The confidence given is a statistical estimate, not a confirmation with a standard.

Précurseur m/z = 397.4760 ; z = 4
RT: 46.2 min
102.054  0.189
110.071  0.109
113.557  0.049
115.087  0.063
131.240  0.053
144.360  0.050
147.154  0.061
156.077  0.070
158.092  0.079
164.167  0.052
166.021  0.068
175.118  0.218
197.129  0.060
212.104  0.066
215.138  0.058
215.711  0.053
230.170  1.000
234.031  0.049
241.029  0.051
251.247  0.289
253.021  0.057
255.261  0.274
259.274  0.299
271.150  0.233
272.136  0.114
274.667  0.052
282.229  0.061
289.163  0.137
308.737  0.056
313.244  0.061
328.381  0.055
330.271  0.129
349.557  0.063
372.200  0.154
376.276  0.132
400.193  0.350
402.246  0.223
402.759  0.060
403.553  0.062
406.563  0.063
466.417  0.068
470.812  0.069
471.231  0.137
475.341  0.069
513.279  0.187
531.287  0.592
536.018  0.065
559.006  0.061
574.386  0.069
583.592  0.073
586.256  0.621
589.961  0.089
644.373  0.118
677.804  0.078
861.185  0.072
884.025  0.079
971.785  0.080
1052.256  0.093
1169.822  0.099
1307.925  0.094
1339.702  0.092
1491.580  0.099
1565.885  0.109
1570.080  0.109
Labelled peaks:
175.118 → y1
289.163 → y2
402.246 → y3
531.287 → y4
644.373 → y5
271.150 → b2
400.193 → b3
471.231 → b4
586.256 → b5
158.092 → y1-NH3
272.136 → y2-NH3
513.279 → y4-H2O
372.200 → a3
102.054 → immonium E
230.170 → intact tag
Top candidate: RNEADK[TMT6plex]IELNR
Probability correct: 0.99
Modifications: a TMT 6/10/11-plex tag on K6; Chemical formula: C63[13C]4H116N21[15N]O22; Calculated mass: 1585.8739 Da; Error: +0.6 ppm; Explained intensity: 51%; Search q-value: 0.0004; From protein: Rootletin (MGAL_10B030738, A0A8B6DTX0); Protein positions: 1267-1277; Observed mass: 1585.875 Da; Order not fixed by the main ion series: R1-N2

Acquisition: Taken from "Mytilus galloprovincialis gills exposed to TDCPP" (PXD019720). The sample is from Mytilus galloprovincialis. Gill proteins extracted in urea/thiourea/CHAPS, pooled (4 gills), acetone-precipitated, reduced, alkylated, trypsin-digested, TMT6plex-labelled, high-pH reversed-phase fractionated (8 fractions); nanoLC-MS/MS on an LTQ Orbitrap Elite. The sample: run type: fraction series; material: gills; mixed conditions: control, solvent control (acetone) and TDCPP 10 µg/L at 7 and 28 days; extract: high pH reversed-phase peptide fraction; fraction: fraction 1. The proteins had been digested by trypsin. These spectra were measured on LTQ Orbitrap Elite.